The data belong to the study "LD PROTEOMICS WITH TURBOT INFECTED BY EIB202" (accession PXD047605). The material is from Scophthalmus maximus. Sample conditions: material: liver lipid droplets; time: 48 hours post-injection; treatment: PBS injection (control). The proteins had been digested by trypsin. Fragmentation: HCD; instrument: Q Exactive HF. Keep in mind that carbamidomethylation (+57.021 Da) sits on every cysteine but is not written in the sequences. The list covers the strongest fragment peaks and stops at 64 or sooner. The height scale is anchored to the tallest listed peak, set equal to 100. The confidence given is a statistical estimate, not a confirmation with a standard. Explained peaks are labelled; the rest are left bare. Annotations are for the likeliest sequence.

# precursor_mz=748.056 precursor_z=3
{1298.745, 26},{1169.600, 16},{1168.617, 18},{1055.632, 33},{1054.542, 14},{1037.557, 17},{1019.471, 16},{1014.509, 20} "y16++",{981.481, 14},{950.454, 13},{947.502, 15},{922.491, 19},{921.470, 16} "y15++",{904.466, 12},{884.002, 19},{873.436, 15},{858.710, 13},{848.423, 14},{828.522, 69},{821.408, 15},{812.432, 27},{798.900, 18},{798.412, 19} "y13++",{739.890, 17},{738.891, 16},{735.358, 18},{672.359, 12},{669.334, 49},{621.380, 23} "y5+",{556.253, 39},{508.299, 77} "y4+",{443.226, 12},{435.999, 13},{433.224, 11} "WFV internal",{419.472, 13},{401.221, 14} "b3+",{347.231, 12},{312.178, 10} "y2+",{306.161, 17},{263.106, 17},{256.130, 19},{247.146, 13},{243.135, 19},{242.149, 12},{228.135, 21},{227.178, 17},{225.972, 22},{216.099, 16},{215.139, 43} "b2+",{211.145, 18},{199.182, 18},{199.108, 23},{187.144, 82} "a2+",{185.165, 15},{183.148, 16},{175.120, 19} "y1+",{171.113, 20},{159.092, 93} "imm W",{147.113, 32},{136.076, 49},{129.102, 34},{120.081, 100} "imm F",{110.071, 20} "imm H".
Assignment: TLWFVLDGIDQM(ox)WLPVHR
P(correct): 90%
PTMs: oxidation on M12 | Molecular formula: C106H156N26O26S | Intensity explained: 35% | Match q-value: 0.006 | Neutral mass: 2241.146 Da